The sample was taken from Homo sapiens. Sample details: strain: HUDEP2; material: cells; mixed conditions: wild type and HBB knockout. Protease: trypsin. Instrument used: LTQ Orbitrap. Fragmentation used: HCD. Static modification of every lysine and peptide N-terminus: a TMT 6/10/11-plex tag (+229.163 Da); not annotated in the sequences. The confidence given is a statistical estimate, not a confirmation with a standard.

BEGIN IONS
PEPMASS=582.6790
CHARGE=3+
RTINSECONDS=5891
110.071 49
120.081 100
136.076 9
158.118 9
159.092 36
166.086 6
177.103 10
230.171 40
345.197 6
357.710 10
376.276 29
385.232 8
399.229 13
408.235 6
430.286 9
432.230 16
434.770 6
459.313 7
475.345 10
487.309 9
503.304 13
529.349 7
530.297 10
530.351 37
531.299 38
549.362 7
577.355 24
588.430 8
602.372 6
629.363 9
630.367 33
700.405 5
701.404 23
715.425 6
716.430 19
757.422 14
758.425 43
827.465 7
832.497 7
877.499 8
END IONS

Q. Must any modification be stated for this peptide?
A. No, none to report.

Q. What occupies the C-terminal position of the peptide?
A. K, that is, lysine.

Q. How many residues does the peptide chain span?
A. 11 residues long.

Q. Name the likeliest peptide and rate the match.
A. LSFHTVEDLVK
Confidence: 99%
Other candidates: n/a

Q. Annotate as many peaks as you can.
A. 120.081 [immonium F], 110.071 [immonium H], 230.171 [intact tag], 376.276 [y_1], 577.355 [b_3], 399.229 [b_5-H2O²⁺], 475.345 [y_2], 357.710 [b_4²⁺], 430.286 [b_2], 588.430 [y_3], 549.362 [a_3], 832.497 [y_5], 408.235 [b_5²⁺]

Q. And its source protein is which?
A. DNA polymerase epsilon catalytic subunit A (POLE, Q07864), residues 155 to 165.

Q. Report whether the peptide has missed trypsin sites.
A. None present.